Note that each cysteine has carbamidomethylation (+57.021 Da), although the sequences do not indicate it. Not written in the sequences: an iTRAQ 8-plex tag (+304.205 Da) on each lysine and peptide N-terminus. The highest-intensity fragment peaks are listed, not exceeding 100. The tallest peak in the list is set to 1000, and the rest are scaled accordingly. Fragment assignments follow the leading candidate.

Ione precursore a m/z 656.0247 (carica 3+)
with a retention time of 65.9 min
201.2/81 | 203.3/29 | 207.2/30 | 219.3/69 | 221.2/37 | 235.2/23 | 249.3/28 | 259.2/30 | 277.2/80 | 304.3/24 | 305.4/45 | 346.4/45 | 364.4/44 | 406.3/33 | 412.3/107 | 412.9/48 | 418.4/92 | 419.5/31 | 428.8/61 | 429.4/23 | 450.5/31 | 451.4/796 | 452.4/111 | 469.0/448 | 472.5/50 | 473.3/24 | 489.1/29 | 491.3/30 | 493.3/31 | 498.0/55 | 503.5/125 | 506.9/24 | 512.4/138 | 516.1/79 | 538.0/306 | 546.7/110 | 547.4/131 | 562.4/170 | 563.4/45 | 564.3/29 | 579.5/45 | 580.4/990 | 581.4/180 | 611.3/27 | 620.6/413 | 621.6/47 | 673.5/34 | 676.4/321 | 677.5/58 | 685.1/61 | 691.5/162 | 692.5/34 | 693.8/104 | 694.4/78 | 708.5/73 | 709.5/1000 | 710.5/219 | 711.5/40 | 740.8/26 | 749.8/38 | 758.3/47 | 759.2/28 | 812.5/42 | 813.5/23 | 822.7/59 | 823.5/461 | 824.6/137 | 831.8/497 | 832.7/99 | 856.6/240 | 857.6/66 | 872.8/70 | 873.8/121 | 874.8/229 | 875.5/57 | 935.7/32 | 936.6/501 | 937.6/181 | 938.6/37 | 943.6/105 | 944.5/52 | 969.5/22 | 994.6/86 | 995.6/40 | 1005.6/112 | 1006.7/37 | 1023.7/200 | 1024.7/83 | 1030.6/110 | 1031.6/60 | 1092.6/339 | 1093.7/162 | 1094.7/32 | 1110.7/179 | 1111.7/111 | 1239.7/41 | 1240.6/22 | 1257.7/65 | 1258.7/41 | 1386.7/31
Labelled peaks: 412.3 b4++ | 418.4 b1 | 419.5 b1 iso1 | 428.8 y4++ | 451.4 y1 | 452.4 y1 iso1 | 469.0 b5++ | 472.5 y5++ | 503.5 b6-H2O++ | 512.4 b6++ | 516.1 y6++ | 547.4 b2 | 562.4 y2-H2O | 580.4 y2 | 581.4 y2 iso1 | 620.6 b8-H2O++ | 676.4 b3 | 677.5 b3 iso1 | 691.5 y3-H2O | 693.8 b9++ | 709.5 y3 | 823.5 b4 | 824.6 b4 iso1 | 856.6 y4 | 857.6 y4 iso1 | 936.6 b5 | 937.6 b5 iso1 | 943.6 y5 | 944.5 y5 iso1 | 1005.6 b6-H2O | 1006.7 b6-H2O iso1 | 1023.7 b6 | 1024.7 b6 iso1 | 1030.6 y6 | 1031.6 y6 iso1 | 1092.6 b7-H2O | 1093.7 b7-H2O iso1 | 1110.7 b7 | 1111.7 b7 iso1 | 1239.7 b8-H2O | 1240.6 b8-H2O iso1 | 1257.7 b8 | 1258.7 b8 iso1 | 1386.7 b9
Top candidate: IEEFLSSFEEK [secure, 99%]
PTMs: only the fixed ones | Precursor mass error: -1.7 ppm | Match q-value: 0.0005 | Source protein: Nardilysin (Nrdc, P47245) | Residues whose order the peaks leave open: none

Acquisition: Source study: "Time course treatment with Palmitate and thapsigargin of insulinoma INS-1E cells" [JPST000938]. The sample was taken from Rattus rattus. Experimental condition: material: INS-1E insulinoma cells; strain: INS-1E. Digested with trypsin. Fragmentation: CID; instrument: LTQ Orbitrap Velos. Fragment masses are of low resolution, good to about 0.5 m/z.